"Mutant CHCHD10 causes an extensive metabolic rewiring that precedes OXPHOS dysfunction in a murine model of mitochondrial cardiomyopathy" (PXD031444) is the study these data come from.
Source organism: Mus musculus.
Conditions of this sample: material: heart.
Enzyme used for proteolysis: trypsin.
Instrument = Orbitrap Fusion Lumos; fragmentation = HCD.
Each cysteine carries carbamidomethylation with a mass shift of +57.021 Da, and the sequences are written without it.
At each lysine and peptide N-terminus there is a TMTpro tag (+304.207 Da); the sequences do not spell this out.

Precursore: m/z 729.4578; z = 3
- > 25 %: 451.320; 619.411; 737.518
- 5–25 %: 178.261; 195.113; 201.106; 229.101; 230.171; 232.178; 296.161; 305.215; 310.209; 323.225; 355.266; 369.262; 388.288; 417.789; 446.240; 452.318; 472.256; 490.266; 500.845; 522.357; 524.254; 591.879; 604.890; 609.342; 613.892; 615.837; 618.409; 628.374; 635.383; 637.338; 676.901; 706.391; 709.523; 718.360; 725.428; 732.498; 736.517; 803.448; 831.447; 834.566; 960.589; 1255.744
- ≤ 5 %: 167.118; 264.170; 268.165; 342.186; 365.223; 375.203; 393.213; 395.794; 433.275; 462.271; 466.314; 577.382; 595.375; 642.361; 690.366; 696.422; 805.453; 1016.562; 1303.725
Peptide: KPPPPTPMIPAK - 99%
Mods: only the fixed ones; Elemental formula: C84[13C]21H175N17[15N]6O23S; Calculated mass: 2185.3479 Da; Explained intensity: 66%; Bonds covered: 8 of 11; Species: Mus musculus; Measured neutral mass: 2185.352 Da
Peak labels: 451.32 [y1] | 522.36 [y2] | 619.41 [y3] | 310.21 [y3(2+)] | 732.50 [y4] | 960.59 [y6] | 1255.74 [y9] | 628.37 [y9(2+)] | 676.90 [y10(2+)] | 725.43 [y11(2+)] | 737.52 [b1] | 369.26 [b1(2+)] | 834.57 [b2] | 417.79 [b2(2+)] | 466.31 [b3(2+)] | 613.89 [b6(2+)] | 604.89 [b6-18(2+)] | 709.52 [a1] | 167.12 [internal-PP-28] | 195.11 [internal-PP] | 201.11 [internal-PM-28] | 229.10 [internal-PM] | 296.16 [internal-PPT] | 342.19 [internal-PMI] | 393.21 [internal-PPPT] | 490.27 [internal-PPPPT] | 524.25 [internal-PPTPM] | 637.34 [internal-PPTPMI] | 305.22 [intact tag]